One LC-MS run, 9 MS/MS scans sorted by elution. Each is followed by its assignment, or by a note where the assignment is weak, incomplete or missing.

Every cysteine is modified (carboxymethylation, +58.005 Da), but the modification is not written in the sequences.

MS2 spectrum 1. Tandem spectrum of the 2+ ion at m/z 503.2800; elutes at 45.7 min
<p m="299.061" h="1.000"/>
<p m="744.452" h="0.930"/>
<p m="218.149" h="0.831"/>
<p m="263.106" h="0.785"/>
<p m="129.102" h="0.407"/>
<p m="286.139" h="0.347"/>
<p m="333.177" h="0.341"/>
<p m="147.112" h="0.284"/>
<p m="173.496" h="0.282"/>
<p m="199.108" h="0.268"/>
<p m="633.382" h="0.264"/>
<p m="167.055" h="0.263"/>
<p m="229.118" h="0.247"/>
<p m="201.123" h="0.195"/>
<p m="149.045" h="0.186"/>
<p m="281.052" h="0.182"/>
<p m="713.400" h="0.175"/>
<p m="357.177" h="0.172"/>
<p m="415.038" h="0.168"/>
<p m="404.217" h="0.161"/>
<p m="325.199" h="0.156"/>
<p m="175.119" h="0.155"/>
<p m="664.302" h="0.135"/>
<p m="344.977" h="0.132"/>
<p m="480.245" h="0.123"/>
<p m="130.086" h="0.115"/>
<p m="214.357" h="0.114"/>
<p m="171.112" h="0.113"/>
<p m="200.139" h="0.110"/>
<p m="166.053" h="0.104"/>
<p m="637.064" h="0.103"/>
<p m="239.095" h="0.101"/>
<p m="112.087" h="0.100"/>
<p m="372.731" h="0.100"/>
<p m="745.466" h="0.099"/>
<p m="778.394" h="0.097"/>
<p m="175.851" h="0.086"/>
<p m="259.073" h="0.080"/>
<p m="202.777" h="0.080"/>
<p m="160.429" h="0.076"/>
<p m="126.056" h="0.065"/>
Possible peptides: not identified

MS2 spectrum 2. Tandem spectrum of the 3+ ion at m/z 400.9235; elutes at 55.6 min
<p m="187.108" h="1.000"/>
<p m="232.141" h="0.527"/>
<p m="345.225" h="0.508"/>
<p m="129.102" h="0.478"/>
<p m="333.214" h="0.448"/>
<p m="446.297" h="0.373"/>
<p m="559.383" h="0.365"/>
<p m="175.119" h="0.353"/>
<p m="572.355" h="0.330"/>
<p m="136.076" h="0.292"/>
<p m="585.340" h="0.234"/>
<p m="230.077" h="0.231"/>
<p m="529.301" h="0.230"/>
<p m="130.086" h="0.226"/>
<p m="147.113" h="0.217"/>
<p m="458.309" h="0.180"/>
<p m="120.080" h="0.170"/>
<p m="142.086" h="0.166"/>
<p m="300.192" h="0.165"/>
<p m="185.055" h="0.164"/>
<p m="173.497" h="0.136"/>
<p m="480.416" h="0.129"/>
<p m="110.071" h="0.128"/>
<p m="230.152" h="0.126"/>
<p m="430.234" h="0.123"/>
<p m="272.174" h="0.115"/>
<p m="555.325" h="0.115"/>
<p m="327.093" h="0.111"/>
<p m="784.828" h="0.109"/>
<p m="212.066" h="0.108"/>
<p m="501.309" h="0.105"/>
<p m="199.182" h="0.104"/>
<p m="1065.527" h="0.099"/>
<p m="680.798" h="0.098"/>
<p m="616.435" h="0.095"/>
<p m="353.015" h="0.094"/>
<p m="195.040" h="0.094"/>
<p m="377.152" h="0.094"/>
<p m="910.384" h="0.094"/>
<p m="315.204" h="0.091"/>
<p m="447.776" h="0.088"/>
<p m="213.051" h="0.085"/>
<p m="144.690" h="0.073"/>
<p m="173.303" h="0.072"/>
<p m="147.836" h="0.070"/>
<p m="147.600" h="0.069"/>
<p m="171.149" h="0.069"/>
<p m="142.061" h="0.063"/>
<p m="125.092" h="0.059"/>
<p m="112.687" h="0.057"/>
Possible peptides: no confident match

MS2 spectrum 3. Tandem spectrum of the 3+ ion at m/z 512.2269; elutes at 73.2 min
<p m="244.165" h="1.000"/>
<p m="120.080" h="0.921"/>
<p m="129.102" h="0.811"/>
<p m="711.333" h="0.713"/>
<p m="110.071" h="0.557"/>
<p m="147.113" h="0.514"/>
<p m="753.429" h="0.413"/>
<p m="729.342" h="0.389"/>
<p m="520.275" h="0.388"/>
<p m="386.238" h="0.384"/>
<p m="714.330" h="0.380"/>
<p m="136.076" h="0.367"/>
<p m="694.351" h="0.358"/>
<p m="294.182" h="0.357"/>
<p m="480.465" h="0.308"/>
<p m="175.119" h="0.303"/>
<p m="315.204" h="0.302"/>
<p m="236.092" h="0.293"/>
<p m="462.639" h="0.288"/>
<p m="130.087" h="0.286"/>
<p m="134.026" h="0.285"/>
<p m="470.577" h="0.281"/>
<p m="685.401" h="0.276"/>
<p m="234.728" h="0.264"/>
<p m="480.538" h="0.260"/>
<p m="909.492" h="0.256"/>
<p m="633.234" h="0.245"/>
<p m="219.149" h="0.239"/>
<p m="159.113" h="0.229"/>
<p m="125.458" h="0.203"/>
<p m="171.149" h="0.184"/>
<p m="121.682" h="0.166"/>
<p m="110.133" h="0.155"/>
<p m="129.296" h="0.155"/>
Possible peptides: unidentified

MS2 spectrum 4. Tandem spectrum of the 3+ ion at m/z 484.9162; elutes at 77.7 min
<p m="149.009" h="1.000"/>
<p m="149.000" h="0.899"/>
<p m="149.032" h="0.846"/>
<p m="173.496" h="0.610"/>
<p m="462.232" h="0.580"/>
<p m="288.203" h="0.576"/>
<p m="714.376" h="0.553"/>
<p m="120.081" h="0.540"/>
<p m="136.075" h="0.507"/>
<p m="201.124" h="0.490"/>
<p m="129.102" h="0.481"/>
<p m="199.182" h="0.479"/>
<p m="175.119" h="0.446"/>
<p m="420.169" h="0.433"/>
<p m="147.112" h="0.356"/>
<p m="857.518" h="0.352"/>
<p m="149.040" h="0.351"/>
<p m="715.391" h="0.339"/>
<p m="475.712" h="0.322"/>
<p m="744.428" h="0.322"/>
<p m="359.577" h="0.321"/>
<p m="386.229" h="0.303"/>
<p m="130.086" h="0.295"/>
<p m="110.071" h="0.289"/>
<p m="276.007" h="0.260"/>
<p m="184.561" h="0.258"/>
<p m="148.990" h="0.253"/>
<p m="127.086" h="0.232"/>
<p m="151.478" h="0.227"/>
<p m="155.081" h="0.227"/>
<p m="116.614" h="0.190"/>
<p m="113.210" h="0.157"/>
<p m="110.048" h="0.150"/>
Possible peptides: no reliable match

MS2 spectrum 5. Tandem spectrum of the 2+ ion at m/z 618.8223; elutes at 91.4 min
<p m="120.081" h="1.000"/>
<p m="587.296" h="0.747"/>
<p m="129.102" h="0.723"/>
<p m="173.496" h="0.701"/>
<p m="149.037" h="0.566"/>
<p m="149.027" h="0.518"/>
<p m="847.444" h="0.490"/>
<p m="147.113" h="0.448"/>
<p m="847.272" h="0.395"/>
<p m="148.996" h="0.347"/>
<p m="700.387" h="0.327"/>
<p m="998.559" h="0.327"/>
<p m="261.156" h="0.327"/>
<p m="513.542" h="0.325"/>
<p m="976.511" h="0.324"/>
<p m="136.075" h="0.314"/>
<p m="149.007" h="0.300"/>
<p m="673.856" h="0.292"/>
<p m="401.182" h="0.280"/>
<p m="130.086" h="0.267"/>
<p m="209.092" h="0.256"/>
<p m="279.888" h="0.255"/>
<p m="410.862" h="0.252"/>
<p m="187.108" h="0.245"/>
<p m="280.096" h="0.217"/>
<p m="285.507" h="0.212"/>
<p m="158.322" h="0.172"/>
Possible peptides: unidentified

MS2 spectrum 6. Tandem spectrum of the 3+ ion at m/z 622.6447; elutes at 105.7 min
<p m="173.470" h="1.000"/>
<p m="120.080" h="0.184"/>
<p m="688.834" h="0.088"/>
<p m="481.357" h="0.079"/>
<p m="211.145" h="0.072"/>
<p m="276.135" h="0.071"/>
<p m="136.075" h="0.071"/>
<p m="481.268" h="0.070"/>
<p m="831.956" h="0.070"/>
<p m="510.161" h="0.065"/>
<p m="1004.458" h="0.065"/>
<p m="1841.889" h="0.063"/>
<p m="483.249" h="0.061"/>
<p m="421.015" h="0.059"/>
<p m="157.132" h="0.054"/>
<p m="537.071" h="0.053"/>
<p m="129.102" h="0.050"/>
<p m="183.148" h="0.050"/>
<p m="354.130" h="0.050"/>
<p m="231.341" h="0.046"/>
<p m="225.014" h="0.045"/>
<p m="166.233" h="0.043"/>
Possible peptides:
#1 FQTIPLYYIEDHNGR [60%]
Peak identities: 120.080 is immonium F | 688.834 is y11++ | 276.135 is b2+ | 136.075 is immonium Y | 483.249 is y4+

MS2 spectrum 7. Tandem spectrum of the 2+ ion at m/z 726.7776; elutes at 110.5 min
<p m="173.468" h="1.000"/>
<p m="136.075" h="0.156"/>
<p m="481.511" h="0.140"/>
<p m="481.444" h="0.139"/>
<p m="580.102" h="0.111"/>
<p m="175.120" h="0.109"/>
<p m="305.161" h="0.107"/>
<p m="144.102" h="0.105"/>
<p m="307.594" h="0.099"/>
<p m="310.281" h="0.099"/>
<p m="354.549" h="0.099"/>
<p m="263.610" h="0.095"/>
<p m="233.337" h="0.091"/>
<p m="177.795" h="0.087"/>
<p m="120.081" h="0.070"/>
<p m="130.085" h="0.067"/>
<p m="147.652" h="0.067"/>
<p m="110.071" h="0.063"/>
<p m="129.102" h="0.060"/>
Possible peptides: unidentified

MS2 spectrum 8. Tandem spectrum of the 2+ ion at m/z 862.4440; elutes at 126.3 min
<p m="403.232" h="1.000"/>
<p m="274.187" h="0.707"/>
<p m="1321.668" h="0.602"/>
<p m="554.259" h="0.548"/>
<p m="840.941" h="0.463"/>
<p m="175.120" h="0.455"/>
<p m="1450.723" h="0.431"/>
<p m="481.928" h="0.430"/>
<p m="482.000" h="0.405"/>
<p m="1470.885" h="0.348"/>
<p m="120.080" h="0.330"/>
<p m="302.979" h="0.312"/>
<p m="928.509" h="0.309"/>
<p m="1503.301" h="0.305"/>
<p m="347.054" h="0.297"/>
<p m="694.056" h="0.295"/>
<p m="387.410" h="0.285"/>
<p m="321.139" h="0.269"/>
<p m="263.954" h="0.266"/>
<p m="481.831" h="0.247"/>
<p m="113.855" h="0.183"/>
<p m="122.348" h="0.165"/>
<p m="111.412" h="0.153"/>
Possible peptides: not identified

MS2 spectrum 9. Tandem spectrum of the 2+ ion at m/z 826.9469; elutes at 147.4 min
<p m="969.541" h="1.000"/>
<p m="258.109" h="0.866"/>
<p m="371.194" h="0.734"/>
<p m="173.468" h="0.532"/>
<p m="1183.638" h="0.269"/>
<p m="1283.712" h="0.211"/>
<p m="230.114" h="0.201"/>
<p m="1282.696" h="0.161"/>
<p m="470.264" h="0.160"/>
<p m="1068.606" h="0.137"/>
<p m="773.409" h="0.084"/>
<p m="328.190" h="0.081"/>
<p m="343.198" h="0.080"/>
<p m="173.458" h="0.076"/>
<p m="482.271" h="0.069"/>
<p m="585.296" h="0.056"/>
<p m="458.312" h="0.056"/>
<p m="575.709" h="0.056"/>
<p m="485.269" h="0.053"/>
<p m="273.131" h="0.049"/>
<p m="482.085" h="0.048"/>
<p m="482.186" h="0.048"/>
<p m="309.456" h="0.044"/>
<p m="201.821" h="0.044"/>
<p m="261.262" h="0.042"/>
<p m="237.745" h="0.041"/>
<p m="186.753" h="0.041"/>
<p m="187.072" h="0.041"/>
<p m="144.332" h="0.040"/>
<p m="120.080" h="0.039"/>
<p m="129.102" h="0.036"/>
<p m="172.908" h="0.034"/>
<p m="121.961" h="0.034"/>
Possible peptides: unidentified

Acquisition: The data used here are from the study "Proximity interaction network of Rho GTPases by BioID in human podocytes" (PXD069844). The material is from Homo sapiens. BioID proximity labelling in immortalized human podocytes with BirA-tagged RhoA, Rac1 and Cdc42 baits. Baits cover wild-type, nucleotide-free and constitutively active forms to map interactors of each nucleotide state. The sample: material: immortalized podocytes, streptavidin pulldown. For digestion, trypsin was used. MS/MS acquired on Orbitrap Fusion.